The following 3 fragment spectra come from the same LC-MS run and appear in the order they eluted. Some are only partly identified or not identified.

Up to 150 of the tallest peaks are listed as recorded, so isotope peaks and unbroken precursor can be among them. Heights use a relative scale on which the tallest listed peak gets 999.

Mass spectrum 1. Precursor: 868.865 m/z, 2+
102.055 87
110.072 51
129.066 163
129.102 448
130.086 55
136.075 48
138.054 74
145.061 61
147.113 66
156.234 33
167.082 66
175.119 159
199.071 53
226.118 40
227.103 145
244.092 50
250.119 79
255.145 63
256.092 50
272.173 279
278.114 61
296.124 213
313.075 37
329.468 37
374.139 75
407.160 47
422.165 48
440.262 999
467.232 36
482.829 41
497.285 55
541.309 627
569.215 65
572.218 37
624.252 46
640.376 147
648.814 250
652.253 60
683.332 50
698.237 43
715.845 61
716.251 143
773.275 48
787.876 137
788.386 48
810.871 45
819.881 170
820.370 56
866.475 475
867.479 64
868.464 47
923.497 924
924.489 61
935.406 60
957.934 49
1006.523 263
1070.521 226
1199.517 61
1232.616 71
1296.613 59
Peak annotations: 175.119 is y1 +R | 272.173 is y2 +P | 440.262 is y4 +PA | 541.309 is y5 +T | 640.376 is y6 +V | 866.475 is y8 +PE | 923.497 is y9 +G | 1070.521 is y10 +M(+15.99) | 1296.613 is y12 +PE | 648.814 is y12 2+ | 145.061 is b2 +GS | 255.145 is y2-NH3 | 683.332 is y13-H3PO4 2+ | 256.092 is b3-H2O | 569.215 is b6-H3PO4 | 716.251 is b7-H3PO4 | 773.275 is b8-H3PO4 | 819.881 is p-H3PO4 2+ | 227.103 is internal-PE | 374.139 is internal-PEM(+15.99) | 102.055 is immonium E | 867.479 is y8 isotope
Ranking:
1. GSES(+79.97)PEM(+15.99)GPEVTPAPR (prob. 99%)
Bond coverage: 10 of 15 | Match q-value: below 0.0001

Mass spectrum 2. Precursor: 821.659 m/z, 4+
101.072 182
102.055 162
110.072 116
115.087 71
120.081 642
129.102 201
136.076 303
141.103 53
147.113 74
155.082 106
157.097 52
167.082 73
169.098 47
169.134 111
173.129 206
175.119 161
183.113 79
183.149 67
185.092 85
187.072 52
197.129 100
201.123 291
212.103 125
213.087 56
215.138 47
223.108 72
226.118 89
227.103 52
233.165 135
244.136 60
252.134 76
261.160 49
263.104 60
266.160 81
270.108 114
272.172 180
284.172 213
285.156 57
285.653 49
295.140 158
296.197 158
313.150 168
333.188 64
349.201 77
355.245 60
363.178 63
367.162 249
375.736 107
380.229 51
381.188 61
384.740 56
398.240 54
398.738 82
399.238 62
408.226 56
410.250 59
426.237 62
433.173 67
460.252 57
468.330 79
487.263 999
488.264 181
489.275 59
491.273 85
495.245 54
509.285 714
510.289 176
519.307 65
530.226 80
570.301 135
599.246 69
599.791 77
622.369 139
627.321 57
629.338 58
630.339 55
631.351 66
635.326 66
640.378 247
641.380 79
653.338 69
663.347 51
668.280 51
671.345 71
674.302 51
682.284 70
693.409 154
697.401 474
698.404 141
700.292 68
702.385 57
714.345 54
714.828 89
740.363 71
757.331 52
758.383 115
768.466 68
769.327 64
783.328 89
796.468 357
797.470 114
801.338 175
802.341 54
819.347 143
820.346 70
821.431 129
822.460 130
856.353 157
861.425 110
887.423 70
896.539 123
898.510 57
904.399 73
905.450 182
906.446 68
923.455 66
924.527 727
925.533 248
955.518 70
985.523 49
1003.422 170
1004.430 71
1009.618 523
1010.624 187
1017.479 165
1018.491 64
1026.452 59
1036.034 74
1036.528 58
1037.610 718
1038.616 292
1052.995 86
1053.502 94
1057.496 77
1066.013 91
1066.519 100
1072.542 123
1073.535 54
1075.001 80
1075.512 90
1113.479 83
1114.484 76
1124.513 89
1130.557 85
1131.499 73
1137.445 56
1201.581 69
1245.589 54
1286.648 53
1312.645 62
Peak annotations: 175.119 is y1 +R | 333.188 is y3 +GT | 487.263 is y5 +PG | 244.136 is y5 2+ | 668.280 is y6 +T(+79.97) | 769.327 is y7 +T | 856.353 is y8 +S | 1003.422 is y9 +F | 714.828 is y14 2+ | 355.245 is b3 +RVV | 468.330 is b4 +L | 640.378 is b6 +GD | 697.401 is b7 +G | 349.201 is b7 2+ | 796.468 is b8 +V | 398.738 is b8 2+ | 924.527 is b9 +Q | 1037.610 is b10 +L | 519.307 is b10 2+ | 702.385 is b14 2+ | 570.301 is y6-H3PO4 | 285.653 is y6-H3PO4 2+ | 671.345 is y7-H3PO4 | 758.383 is y8-H3PO4 | 905.450 is y9-H3PO4 | 1075.001 is y22-H3PO4 2+ | 120.081 is b2-NH3 2+ | 622.369 is b6-H2O | 1009.618 is a10 | 129.102 is internal-GV-CO | 155.082 is internal-PG | 157.097 is internal-GV | 197.129 is internal-TL-H2O | 212.103 is internal-PGG | 215.138 is internal-TL | 233.165 is internal-LF-CO | 252.134 is internal-PPG | 261.160 is internal-LF | 270.108 is internal-PGD | 285.156 is internal-GVQ | 313.150 is internal-TPGG | 367.162 is internal-PPGD | 398.240 is internal-GVQL | 426.237 is internal-PGGTL | 433.173 is internal-PGDY | 530.226 is internal-PPGDY | 101.072 is immonium Q | 136.076 is immonium Y | 399.238 is b8 2+ isotope | 488.264 is y5 isotope | 641.380 is b6 isotope | 698.404 is b7 isotope | 797.470 is b8 isotope | 906.446 is y9-H3PO4 isotope | 925.533 is b9 isotope | 1004.430 is y9 isotope | 1010.624 is a10 isotope | 1038.616 is b10 isotope | 1075.512 is y22-H3PO4 2+ isotope
Ranking:
1. RVVLGDGVQLPPGDYSTTPGGTLFSTT(+79.97)PGGTR (prob. 85%)
2. none of these (prob. 15%)
Bond coverage: 16 of 31 | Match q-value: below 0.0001

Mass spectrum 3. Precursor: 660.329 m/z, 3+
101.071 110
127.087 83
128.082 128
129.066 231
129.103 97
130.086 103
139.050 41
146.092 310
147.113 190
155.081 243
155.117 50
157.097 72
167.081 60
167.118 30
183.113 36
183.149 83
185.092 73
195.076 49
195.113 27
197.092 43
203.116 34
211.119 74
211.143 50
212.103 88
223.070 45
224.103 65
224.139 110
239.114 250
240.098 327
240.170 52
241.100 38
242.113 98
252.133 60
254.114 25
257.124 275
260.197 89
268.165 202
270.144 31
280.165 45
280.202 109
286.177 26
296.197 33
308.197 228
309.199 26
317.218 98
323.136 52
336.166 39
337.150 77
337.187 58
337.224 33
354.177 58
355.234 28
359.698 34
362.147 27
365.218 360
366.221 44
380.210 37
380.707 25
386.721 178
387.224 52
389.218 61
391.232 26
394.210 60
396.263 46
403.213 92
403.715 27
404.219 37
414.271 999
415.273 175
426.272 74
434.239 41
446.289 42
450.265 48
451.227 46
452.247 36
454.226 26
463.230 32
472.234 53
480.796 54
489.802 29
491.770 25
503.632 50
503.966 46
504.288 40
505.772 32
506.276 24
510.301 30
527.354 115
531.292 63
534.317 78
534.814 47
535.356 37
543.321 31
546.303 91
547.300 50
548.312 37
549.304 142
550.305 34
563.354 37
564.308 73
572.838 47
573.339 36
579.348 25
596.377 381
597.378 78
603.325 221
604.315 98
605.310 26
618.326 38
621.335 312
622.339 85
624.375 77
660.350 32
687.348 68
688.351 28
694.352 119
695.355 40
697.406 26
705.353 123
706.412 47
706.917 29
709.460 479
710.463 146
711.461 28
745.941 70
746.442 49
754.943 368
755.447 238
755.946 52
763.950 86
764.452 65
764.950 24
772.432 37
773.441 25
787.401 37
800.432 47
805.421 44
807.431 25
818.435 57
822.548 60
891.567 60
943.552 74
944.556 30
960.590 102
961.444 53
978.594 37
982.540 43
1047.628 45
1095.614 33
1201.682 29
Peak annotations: 147.113 is y1 +K | 260.197 is y2 +L | 317.218 is y3 +G | 414.271 is y4 +P | 527.354 is y5 +L | 694.352 is y6 +S(+79.97) | 807.431 is y7 +L | 257.124 is b2 +QQ | 354.177 is b3 +P | 451.227 is b4 +P | 564.308 is b5 +L | 621.335 is b6 +G | 805.421 is b8 +PS | 129.103 is y1-H2O | 130.086 is y1-NH3 | 396.263 is y4-H2O | 596.377 is y6-H3PO4 | 709.460 is y7-H3PO4 | 355.234 is y7-H3PO4 2+ | 822.548 is y8-H3PO4 | 452.247 is y8-NH3 2+ | 239.114 is b2-H2O | 240.098 is b2-NH3 | 336.166 is b3-H2O | 337.150 is b3-NH3 | 546.303 is b5-H2O | 603.325 is b6-H2O | 604.315 is b6-NH3 | 101.071 is a1 | 127.087 is internal-GP-CO | 155.081 is internal-GP | 157.097 is internal-PS-CO | 167.081 is internal-PS-H2O | 167.118 is internal-PP-CO | 183.149 is internal-PL-CO | 185.092 is internal-PS | 195.113 is internal-PP | 211.143 is internal-PL | 224.103 is internal-GPS-H2O | 242.113 is internal-GPS | 268.165 is internal-PLG | 308.197 is internal-PPL | 365.218 is internal-PPLG | 549.304 is internal-PPLGPS | 241.100 is b2-NH3 isotope | 309.199 is internal-PPL isotope | 366.221 is internal-PPLG isotope | 415.273 is y4 isotope | 550.305 is internal-PPLGPS isotope | 597.378 is y6-H3PO4 isotope | 622.339 is b6 isotope | 695.355 is y6 isotope | 710.463 is y7-H3PO4 isotope | 711.461 is y7-H3PO4 2nd isotope
Ranking:
1. QQPPLGPSS(+79.97)SLLS(+79.97)LPGLK (prob. 50%)
2. QQPPLGPSSS(+79.97)LLS(+79.97)LPGLK (prob. 40%)
3. QQPPLGPS(+79.97)SSLLS(+79.97)LPGLK (prob. 10%)

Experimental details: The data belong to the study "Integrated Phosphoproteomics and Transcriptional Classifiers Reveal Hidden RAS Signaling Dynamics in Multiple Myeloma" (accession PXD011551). Sampled organism(s): Homo sapiens. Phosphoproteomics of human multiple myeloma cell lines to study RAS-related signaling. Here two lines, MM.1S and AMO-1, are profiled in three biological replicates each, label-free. The sample: health: multiple myeloma; strain: AMO-1; extract: phosphopeptide enrichment (Fe3+-IMAC). Protease: trypsin. How were the spectra acquired? On Q Exactive Plus, using HCD.